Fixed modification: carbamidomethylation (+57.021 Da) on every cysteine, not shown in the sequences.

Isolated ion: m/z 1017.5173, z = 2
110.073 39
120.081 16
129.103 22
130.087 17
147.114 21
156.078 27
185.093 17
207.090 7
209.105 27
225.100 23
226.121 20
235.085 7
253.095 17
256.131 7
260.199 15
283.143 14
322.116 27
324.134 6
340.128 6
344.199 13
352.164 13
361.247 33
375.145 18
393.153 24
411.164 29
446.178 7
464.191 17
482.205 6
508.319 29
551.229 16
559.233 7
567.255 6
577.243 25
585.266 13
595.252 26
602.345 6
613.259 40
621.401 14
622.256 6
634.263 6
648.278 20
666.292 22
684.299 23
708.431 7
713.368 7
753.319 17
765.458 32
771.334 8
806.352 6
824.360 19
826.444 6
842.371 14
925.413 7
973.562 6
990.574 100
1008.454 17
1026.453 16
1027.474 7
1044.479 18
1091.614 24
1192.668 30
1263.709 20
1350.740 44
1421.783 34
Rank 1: TTASN(deam)HASATTPQGSLFTLK
ID confidence: 99%
Not ruled out: nothing close
Mods: deamidation on N5
Monoisotopic mass: 2033.0065 Da
Share of listed intensity explained: 77%
Cleavages seen: 13 of 19
Protein match: Leucine-rich repeat transmembrane protein FLRT1 (FLRT1, Q9NZU1)
Protein positions: 394-413
Organism: Homo sapiens
Annotated peaks:
| m/z | ion |
|---|---|
| 990.574 | y9 |
| 1350.740 | y13 |
| 613.259 | b6 |
| 110.073 | imm. H |
| 1421.783 | y14 |
| 361.247 | y3 |
| 765.458 | y7 |
| 1192.668 | y11 |
| 411.164 | internal-ASN(deam)H |
| 508.319 | y4 |
| 322.116 | internal-SN(deam)H-H2O |
| 209.105 | internal-HA |
| 595.252 | b6-H2O |
| 1091.614 | y10 |
| 684.299 | b7 |
| 225.100 | internal-N(deam)H-CO |
| 129.103 | y1-H2O |
| 666.292 | b7-H2O |
| 147.114 | y1 |
| 226.121 | internal-PQ |
| 1263.709 | y12 |
| 824.360 | b9-H2O |
| 1044.479 | b11 |
| 185.093 | b2-H2O |
| 253.095 | internal-N(deam)H |
| 753.319 | b8-H2O |
| 130.087 | y1-NH3 |
| 1026.453 | b11-H2O |
| 120.081 | imm. F |
| 260.199 | y2 |
| 621.401 | y5 |
| 842.371 | b9 |
| 283.143 | internal-PQG |
| 585.266 | a6 |
| 771.334 | b8 |
| 925.413 | b10-H2O |
| 256.131 | b3-H2O |
| 708.431 | y6 |
| 324.134 | internal-N(deam)HA |
| 340.128 | internal-SN(deam)H |

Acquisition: The sample was sourced from Homo sapiens. Digestion of the proteins employed trypsin. Fragmentation was done with HCD.